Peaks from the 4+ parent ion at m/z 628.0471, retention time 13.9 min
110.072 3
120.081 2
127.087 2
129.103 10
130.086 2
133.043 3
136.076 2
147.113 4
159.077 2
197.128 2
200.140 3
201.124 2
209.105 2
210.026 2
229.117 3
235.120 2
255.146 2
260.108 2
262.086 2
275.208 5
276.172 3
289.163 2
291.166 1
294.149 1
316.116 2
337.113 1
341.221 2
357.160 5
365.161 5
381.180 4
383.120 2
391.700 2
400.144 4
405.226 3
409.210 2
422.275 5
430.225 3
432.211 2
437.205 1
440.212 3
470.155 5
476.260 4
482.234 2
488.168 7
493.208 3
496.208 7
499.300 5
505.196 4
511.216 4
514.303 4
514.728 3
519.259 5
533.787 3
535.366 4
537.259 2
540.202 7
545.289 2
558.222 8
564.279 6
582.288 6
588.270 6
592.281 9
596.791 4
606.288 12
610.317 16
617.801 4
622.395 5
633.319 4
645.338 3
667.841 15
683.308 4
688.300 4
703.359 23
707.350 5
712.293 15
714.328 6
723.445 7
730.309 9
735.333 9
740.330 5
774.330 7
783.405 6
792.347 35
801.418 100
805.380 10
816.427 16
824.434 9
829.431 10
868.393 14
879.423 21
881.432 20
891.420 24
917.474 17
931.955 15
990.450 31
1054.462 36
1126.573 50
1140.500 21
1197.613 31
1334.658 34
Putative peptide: QSSDSAATC(cam)PVAHASSNDTSLFKK
Match confidence: 99%
Could also be: none
Modified residues: carbamidomethylation on C9
Chemical formula: C103H165N31O40S
Precursor neutral mass: 2508.159 Da
Order not fixed by the main ion series: Q1-S5, P10-V11, S15-D18
Peak assignments: 110.07 imm. H, 120.08 imm. F, 129.10 y1-H2O, 130.09 y1-NH3, 133.04 imm. C(cam), 147.11 y1, 159.08 int SA, 197.13 int PV, 201.12 int SL, 209.11 int AH, 262.09 int TC(cam), 275.21 y2, 276.17 int FK, 357.16 int C(cam)PV, 400.14 b4-H2O, 405.23 int PVAH, 422.28 y3, 476.26 int PVAHA, 488.17 b5-NH3, 505.20 b5, 535.37 y4, 558.22 b6-H2O, 622.40 y5, 667.84 y12 2+, 683.31 b14-H2O 2+, 703.36 y13 2+, 723.45 y6, 730.31 b8-H2O, 801.42 y15 2+, 881.43 y16 2+, 931.96 y17 2+, 1126.57 y10, 1197.61 y11, 1334.66 y12

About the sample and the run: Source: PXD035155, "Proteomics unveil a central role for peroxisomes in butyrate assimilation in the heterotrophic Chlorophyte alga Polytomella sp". The sample originates from Polytomella sp. SAG 198.80. Experimental condition: strain: SAG 198.80; material: cells; medium: HAP medium with acetate (1 gC/L); time: exponential growth phase. The proteins had been digested by trypsin. Source instrument: Q Exactive HF.